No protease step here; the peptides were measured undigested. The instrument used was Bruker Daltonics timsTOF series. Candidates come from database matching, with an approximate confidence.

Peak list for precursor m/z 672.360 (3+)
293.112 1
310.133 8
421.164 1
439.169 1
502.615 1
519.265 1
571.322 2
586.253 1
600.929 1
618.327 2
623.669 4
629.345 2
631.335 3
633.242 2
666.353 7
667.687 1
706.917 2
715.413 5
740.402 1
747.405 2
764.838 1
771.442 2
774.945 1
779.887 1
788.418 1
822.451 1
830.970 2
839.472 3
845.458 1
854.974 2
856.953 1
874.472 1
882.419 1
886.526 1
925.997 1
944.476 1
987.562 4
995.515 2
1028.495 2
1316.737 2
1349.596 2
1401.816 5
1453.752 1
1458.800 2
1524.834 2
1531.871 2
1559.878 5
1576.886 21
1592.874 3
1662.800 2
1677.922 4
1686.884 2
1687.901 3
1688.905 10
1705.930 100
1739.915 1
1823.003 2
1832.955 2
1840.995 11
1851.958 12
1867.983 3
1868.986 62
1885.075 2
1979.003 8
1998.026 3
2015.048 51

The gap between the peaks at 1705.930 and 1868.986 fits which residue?
Here the gap is 163.056, a match for tyrosine (Y) with its residue mass of 163.063.

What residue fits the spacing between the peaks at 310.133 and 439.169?
Observed difference: 129.036. Matching residue: glutamate (E). Residue mass: 129.043.

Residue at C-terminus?
The residue is glutamine (Q).

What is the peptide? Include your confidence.
FTNRINKLKNSLFEYQ (prob. 99%)

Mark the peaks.
293.112	y2-NH3
310.133	y2
421.164	y3-H2O
439.169	y3
519.265	b4
586.253	y4
666.353	prec-H2O+++
715.413	b12++
740.402	y12-NH3++
874.472	b7
925.997	b15-H2O++
987.562	b8
1028.495	y8
1316.737	b11
1559.878	b13-NH3
1576.886	b13
1677.922	a14
1687.901	b14-H2O
1688.905	b14-NH3
1705.930	b14
1840.995	a15
1851.958	b15-NH3
1867.983	y15
1868.986	b15
2015.048	prec

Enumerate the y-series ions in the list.
y2, y3, y4, y8 and y15.

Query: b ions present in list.
b4, b7, b8, b11, b12, b13, b14 and b15.

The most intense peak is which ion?
m/z 1705.930 corresponds to b14, i.e. the first 14 residues (FTNRINKLKNSLFE), charge 1+.

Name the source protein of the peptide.
Fibrinogen alpha chain (FGA, P02671), residues 81 to 96.